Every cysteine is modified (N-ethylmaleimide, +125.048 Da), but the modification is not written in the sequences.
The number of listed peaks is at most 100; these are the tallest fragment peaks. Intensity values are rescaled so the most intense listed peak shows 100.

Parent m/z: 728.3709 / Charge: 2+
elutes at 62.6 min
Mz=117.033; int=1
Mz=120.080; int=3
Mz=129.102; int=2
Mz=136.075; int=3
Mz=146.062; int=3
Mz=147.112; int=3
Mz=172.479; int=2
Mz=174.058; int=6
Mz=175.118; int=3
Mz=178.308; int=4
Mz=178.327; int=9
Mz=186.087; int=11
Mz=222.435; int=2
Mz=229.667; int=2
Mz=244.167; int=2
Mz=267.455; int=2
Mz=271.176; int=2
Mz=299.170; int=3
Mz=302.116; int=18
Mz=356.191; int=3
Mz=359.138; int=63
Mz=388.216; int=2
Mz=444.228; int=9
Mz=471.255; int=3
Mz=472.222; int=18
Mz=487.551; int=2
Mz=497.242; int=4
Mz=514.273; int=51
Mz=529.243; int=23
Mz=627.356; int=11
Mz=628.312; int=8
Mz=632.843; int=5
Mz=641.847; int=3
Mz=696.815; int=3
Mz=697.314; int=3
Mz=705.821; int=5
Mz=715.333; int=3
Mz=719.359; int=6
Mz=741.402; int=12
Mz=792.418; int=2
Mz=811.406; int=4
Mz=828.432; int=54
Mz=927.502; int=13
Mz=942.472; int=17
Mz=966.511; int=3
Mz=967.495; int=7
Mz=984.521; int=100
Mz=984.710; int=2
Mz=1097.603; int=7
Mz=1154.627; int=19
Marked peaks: 175.118 is y1, 514.273 is y4, 627.356 is y5, 741.402 is y6, 828.432 is y7, 927.502 is y8, 984.521 is y9, 1097.603 is y10, 1154.627 is y11, 641.847 is y12^2, 174.058 is b1, 302.116 is b2, 359.138 is b3, 472.222 is b4, 529.243 is b5, 628.312 is b6, 942.472 is b9, 497.242 is y4-17, 811.406 is y7-17, 966.511 is y9-18, 967.495 is y9-17, 632.843 is y12-18^2, 146.062 is a1, 444.228 is a4, 186.087 is int. QG, 299.170 is int. QGI, 356.191 is int. QGIG
Best hit: [Acetyl]-MQGIGVSNLPNQR
Certainty: 0.99
Mods: acetylation on the N-terminus
Molecular formula: C60H102N20O20S
Theoretical neutral mass: 1454.7300 Da
Error: -1.9 ppm
Share of listed intensity explained: 87%
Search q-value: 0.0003
Order taken from the database: P10-Q12

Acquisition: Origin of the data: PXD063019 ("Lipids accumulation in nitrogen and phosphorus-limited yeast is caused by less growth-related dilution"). Species listed for the study: Yarrowia lipolytica and Rhodotorula toruloides. Recorded for this sample: strain: IFO0880; material: cells; method: label-free data-dependent acquisition, Orbitrap Fusion Lumos. Proteins were cut into peptides with trypsin. Peptides were fragmented with HCD.